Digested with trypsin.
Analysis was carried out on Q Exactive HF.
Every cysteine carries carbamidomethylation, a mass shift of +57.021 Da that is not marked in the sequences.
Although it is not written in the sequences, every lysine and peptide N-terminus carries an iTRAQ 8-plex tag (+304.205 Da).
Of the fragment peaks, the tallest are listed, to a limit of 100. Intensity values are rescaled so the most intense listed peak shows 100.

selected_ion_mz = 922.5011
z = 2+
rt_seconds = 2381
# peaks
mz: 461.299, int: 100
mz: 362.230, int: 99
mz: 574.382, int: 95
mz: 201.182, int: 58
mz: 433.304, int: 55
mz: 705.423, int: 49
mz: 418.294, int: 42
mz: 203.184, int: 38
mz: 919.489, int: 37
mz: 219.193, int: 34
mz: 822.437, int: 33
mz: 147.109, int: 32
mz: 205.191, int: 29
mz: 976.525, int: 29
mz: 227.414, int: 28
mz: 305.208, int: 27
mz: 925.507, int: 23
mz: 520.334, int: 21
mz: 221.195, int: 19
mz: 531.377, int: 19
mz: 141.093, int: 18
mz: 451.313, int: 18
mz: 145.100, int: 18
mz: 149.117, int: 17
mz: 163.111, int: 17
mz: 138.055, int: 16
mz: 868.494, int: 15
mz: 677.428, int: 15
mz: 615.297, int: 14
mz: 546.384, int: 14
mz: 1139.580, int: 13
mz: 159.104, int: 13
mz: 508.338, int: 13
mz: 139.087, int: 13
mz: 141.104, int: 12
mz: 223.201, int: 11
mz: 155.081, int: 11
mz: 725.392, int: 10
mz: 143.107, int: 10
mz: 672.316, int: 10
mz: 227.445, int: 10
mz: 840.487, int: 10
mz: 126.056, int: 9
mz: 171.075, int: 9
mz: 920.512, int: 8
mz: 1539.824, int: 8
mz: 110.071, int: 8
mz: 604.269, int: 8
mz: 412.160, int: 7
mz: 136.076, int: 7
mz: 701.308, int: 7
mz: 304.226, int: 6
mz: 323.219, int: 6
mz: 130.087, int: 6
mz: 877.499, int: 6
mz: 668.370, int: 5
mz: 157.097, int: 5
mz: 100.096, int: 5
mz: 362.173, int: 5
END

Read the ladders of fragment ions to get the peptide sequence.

The precursor, m/z 922.5011 with charge state 2+, has neutral mass 1842.988 Da.

y series, C-terminal end first, starting from the mass of water plus a proton (19.018):
y1 451.313: +432.295 = K(+304.21)
y2 508.338: +57.025 = G
y3 668.370: +160.032 = C(+57.02)
y4 725.392: +57.022 = G
y5 822.437: +97.045 = P
y6 919.489: +97.052 = P
y7 976.525: +57.036 = G
y8 1139.580: +163.055 = Y
Taking the last y ion from MH+ leaves 704.41 = a gap (residues unknown)

b-ion series, N-terminus onward, starting at 1.007 (a proton):
b1 362.230: +361.223 = G with the terminal +304.21
b2 461.299: +99.069 = V
b3 574.382: +113.083 = L/I
b4 705.423: +131.041 = M
b5 868.494: +163.071 = Y
b6 925.507: +57.013 = G

Matched to GVLMYGPPGCGK, 1842.995 Da calc. Telling L from I takes more than these masses.

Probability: 0.99
Explained peaks: {"imm(Y)": 136.08, "internal GP": 155.08, "b1": 362.23, "internal PPGC": 412.16, "a2": 433.30, "y1": 451.31, "b2": 461.30, "y2": 508.34, "a3": 546.38, "b3": 574.38, "y3": 668.37, "a4": 677.43, "b4": 705.42, "y4": 725.39, "y5": 822.44, "a5": 840.49, "b5": 868.49, "y6": 919.49, "b6": 925.51, "y7": 976.53, "y8": 1139.58}